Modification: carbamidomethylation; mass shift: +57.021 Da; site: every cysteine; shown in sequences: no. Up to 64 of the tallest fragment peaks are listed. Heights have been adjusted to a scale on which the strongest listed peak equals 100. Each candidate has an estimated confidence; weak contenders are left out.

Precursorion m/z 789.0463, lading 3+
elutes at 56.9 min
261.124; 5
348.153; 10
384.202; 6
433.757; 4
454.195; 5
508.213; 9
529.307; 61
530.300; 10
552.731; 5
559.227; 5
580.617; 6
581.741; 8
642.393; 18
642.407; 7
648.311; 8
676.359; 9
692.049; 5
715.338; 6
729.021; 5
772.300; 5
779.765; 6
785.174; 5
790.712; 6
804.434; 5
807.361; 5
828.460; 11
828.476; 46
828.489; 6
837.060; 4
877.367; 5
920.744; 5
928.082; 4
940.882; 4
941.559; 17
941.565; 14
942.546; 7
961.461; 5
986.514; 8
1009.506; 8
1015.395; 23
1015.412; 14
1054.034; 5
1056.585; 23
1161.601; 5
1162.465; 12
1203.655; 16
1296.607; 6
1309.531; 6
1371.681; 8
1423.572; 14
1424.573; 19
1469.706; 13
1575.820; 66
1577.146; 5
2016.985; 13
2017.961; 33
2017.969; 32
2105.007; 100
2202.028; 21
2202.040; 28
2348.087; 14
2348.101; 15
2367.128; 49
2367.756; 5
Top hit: YPSPDN[Deamidated]DPQFFDIWLPEKR
Chance of being right: 75%
Could also be: YPSPDNDPQ[Deamidated]FFDIWLPEKR 10%; YPSPDNDPQFFDIWLPEKR via the M+1 peak 5%
Protein match: Alpha/beta hydrolase (D1632_03905, A0A3M7LG72); Position in protein: 59-77
Labelled peaks (first sequence): 529.307 y4; 642.393 y5; 828.476 y6; 941.559 y7; 1056.585 y8; 1203.655 y9; 1575.820 y12; 2017.969 y16; 1009.506 y16^2+; 2105.007 y17; 2202.040 y18; 261.124 b2; 348.153 b3; 1015.395 b9; 1162.465 b10; 1309.531 b11; 1424.573 b12

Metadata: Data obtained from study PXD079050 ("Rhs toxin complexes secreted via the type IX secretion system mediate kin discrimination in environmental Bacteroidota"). Source organism: Chryseobacterium nematophagum. Sample conditions: material: culture supernatant (secreted proteins); genotype: wild type; time: overnight culture; extract: TCA precipitation. enzyme=trypsin. The mass spectrometer used for acquisition was timsTOF HT.